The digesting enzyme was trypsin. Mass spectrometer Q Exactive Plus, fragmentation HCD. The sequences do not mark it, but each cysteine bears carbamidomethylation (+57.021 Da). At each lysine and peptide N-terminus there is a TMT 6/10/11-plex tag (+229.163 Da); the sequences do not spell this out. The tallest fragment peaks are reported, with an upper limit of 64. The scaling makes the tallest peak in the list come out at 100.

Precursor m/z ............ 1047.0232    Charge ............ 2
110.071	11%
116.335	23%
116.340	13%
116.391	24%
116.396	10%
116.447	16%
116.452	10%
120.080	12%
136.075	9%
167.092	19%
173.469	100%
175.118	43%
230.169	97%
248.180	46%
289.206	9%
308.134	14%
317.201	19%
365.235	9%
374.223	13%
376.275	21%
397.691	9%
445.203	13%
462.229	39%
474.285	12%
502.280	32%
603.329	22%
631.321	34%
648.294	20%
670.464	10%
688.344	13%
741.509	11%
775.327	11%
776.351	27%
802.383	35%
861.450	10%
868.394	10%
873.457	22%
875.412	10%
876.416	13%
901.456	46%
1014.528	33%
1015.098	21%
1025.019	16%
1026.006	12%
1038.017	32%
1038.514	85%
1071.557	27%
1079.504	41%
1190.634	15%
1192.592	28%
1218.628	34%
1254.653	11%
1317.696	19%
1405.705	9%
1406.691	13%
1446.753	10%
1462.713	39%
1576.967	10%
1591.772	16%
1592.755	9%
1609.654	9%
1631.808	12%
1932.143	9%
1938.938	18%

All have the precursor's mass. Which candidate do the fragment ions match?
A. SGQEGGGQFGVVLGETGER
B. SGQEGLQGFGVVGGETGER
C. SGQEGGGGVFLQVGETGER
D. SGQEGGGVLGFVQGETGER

It is D, SGQEGGGVLGFVQGETGER.

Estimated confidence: 99%
Fragment assignments:
175.118,y1
462.229,y4
648.294,y6
776.351,y7
875.412,y8
1079.504,y10
1192.592,y11
1405.705,y14
1462.713,y15
1591.772,y16
317.201,b1
374.223,b2
502.280,b3
631.321,b4
688.344,b5
802.383,b7
901.456,b8
1014.528,b9
1071.557,b10
1218.628,b11
1317.696,b12
1631.808,b15
445.203,y4-NH3
289.206,a1
474.285,a3
603.329,a4
873.457,a8
1190.634,a11
1038.017,prec-H2O++
1038.514,prec-NH3++
120.080,imm. F
230.169,whole tag